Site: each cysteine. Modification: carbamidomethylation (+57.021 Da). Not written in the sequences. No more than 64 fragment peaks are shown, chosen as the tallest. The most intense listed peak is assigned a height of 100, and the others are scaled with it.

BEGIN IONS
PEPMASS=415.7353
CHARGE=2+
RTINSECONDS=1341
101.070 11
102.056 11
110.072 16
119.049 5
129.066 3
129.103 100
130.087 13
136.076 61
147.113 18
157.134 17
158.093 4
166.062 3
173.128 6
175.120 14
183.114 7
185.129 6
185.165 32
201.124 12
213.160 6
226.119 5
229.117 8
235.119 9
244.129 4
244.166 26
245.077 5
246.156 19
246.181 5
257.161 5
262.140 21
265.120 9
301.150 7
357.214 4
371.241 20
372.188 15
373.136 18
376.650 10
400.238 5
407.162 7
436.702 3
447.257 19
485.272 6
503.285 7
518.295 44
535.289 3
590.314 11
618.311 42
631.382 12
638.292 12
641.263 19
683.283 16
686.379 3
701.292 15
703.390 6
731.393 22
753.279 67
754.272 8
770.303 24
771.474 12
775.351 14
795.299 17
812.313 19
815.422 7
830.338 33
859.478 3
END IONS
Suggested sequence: VLDEQVK, 99%
Formula: C36H63N9O13
Calculated monoisotopic mass: 829.4545 Da
Precursor error: +1.8 ppm
Share of listed intensity explained: 28%
Observed mass: 829.456 Da
Fragment ions: y1-H2O (129.103); y5 (618.311); a2 (185.165); y6 (731.393); y1 (147.113); y1-NH3 (130.087); imm. Q (101.070); imm. E (102.056); y4 (503.285); y4-H2O (485.272); b2 (213.160); y2 (246.181); y3-NH3 (357.214)

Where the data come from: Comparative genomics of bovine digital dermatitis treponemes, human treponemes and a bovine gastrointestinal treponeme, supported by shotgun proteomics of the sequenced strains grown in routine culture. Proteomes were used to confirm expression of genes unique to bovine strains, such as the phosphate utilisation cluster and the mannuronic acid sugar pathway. Conditions of this sample: material: cell pellet. The proteins underwent trypsin digestion. Run on Q Exactive.